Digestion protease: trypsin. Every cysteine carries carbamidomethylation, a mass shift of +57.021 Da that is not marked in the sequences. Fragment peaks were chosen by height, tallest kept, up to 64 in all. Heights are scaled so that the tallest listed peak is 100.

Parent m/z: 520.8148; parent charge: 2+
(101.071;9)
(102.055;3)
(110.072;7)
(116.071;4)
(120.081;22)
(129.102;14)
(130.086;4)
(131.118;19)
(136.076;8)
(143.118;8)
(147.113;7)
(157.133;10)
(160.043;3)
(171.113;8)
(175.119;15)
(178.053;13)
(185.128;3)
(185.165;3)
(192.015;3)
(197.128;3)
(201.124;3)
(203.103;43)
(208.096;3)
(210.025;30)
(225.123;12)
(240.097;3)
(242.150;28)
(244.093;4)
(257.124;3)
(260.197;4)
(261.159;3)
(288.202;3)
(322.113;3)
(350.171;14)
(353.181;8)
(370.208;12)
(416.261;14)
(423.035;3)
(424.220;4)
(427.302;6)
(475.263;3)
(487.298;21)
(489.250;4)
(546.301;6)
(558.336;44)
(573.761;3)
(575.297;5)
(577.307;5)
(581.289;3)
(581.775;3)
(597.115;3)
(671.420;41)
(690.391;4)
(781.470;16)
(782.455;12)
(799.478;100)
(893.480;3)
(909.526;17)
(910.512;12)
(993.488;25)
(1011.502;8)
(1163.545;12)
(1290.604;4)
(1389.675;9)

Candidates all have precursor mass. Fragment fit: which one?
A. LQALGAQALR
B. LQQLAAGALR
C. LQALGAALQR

B: LQQLAAGALR.

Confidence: near certain
Peak annotations: 101.071 is Imm-Q, 157.133 is int LA-28, 175.119 is y1, 185.128 is int LA, 225.123 is b2-17, 242.150 is b2, 257.124 is int QQ, 288.202 is y2, 353.181 is b3-17, 370.208 is b3, 416.261 is y4, 487.298 is y5, 558.336 is y6, 671.420 is y7, 782.455 is y8-17, 799.478 is y8, 910.512 is y9-17